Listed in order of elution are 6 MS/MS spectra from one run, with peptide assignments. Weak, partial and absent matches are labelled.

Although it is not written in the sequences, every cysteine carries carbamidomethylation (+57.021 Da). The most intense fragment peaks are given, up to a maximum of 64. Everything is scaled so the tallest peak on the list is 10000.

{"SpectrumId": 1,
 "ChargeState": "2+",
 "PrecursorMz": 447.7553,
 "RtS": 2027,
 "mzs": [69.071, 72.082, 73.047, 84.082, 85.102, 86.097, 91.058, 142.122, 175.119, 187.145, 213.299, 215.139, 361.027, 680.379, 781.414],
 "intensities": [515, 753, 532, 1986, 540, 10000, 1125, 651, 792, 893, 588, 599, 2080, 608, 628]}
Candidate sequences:
1) ITGSVYVR (strong, 90%)
Precursor mass error: -1.1 ppm
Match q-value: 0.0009
Labelled peaks: 72.08 immonium V; 86.10 immonium L/I; 175.12 y1; 187.15 a2; 215.14 b2; 680.38 y6; 781.41 y7

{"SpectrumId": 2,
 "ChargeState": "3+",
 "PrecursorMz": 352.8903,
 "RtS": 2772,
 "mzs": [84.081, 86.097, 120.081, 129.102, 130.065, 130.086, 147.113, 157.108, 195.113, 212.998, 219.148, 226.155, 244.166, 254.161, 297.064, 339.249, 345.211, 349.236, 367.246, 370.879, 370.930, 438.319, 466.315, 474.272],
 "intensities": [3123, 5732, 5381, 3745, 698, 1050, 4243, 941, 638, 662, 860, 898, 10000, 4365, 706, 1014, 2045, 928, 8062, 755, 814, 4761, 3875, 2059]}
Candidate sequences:
1) RPLVVFTPK (very strong, 99%)
Precursor mass error: -0.1 ppm
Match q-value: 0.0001
Protein match: Multifunctional oxoglutarate decarboxylase/oxoglutarate dehydrogenase thiamine pyrophosphate-binding subunit/dihydrolipoyllysine-residue succinyltransferase subunit (kgd, A0A2T7WZG9)
Protein positions: 1073-1081
Labelled peaks: 84.08 immonium K-NH3; 86.10 immonium L/I; 120.08 immonium F; 129.10 y1-H2O; 130.09 y1-NH3; 147.11 y1; 226.16 y2-H2O; 244.17 y2; 254.16 b2; 339.25 a3; 345.21 y3; 349.24 b3-H2O; 367.25 b3; 438.32 a4; 466.32 b4; 474.27 y4-H2O

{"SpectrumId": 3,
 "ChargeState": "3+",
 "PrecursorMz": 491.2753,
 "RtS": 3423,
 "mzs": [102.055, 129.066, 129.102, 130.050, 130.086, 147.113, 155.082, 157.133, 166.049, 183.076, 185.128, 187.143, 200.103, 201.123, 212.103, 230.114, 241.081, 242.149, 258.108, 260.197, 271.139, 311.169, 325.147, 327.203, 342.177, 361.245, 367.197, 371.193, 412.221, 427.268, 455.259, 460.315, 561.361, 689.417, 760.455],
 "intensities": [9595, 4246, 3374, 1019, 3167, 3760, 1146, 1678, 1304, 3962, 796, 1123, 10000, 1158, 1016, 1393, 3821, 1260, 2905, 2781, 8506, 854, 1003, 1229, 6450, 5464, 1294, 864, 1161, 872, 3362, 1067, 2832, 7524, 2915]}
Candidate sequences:
1) AQAALQEAGATVTLK (very strong, 99%)
Precursor mass error: -0.1 ppm
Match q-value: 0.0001
Labelled peaks: 102.06 immonium E; 129.07 int(AG); 129.10 y1-H2O; 130.09 y1-NH3; 147.11 y1; 157.13 int(AL-CO); 183.08 b2-NH3; 185.13 int(AL); 200.10 b2; 201.12 int(TV); 212.10 int(GAT-H2O); 230.11 int(GAT); 242.15 int(LQ); 258.11 int(QE); 260.20 y2; 271.14 b3; 325.15 b4-NH3; 342.18 b4; 361.25 y3; 371.19 int(LQE); 427.27 a5; 455.26 b5; 460.32 y4; 561.36 y5; 689.42 y7; 760.46 y8

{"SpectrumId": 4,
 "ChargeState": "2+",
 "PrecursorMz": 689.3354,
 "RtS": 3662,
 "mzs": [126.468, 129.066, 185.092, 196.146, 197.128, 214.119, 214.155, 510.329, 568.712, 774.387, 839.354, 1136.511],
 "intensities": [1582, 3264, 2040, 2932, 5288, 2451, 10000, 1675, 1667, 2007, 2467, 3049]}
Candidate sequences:
1) QIPSIEDEYAGR (weak, 60%)
2) anything else (weak, 40%)
Labelled peaks: 129.07 int(AG); 185.09 int(PS); 214.16 a2; 839.35 y7; 1136.51 y10

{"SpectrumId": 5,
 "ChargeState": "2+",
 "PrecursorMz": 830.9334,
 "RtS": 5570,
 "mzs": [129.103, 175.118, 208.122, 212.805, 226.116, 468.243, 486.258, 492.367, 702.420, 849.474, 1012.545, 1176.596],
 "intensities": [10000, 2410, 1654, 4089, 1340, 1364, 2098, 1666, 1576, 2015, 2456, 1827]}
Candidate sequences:
1) IDKEYYFSVLLDR (strong, 90%)
Precursor mass error: +0.9 ppm
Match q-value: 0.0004
Labelled peaks: 175.12 y1; 468.24 b4-H2O; 486.26 b4; 702.42 y6; 849.47 y7; 1012.55 y8

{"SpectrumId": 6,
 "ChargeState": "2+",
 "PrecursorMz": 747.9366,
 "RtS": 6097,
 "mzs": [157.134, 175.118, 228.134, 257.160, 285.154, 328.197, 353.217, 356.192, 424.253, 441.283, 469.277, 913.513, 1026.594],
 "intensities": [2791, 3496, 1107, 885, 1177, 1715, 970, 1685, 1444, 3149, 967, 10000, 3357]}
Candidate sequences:
1) ALGGGILPLSAVVGDR (strong, 90%)
Precursor mass error: +1.4 ppm
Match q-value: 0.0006
Labelled peaks: 157.13 a2; 175.12 y1; 228.13 int(LGG); 285.15 int(LGGG); 328.20 a5; 356.19 b5; 441.28 a6; 469.28 b6; 913.51 y9; 1026.59 y10

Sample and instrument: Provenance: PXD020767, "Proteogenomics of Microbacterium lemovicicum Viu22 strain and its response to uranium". The origin of the sample is Microbacterium sp. LEw-1055. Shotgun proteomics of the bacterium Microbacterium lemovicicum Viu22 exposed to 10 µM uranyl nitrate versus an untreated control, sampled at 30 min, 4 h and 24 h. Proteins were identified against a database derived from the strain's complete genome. Sample details: strain: Viu22. Enzyme used for proteolysis: trypsin. Tandem mass spectra were obtained on Q Exactive HF.